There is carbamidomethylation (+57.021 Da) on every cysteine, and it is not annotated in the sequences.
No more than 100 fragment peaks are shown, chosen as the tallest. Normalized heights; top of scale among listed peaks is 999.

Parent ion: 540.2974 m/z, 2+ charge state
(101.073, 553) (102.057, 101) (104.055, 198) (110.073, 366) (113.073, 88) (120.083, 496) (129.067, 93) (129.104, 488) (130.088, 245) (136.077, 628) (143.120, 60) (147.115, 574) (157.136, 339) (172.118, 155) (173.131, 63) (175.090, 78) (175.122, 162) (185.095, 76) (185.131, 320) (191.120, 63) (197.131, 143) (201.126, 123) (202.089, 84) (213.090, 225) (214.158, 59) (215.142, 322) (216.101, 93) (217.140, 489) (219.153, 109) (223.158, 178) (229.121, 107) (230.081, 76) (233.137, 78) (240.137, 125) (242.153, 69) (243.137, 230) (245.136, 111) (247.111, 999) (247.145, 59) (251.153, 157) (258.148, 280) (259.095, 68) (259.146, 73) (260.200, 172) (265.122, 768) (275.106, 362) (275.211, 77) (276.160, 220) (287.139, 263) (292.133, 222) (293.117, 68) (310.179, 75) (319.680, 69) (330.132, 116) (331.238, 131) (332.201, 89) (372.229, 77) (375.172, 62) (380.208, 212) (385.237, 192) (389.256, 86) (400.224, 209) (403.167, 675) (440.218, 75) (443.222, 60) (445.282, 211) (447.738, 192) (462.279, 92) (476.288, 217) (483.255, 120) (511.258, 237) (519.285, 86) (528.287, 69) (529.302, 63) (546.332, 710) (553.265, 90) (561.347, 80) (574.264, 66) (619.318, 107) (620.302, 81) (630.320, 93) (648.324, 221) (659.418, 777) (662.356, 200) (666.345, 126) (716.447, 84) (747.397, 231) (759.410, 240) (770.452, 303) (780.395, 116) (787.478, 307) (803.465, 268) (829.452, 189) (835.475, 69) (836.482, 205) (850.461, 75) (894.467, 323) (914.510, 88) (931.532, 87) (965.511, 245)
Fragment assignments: 101.073 immonium Q, 102.057 a1, 129.104 y1-H2O, 130.088 y1-NH3, 136.077 immonium Y, 147.115 y1, 260.200 y2, 265.122 a2, 275.106 b2-H2O, 287.139 internal TNA, 293.117 b2, 331.238 y3, 385.237 y7-H2O++, 400.224 internal LTNA, 403.167 b3-H2O, 445.282 y4, 529.302 y5-NH3, 546.332 y5, 659.418 y6, 770.452 y7-NH3, 787.478 y7
Proposed peptides:
1) EYQLTNAIK	near certain
Modified residues: none | Precursor mass error: +13.3 ppm | Share of listed intensity explained: 38% | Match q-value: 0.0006 | From protein: D-alanine--D-alanyl carrier protein ligase (dltA, A0AAW9K4U0) | Location: 458-466 | Measured neutral mass: 1078.580 Da | Residues whose order the peaks leave open: E1-Y2

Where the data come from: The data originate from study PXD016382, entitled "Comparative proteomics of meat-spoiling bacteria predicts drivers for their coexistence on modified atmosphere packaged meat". The enzyme used for digestion was trypsin. Acquired on Q Exactive HF-X with HCD.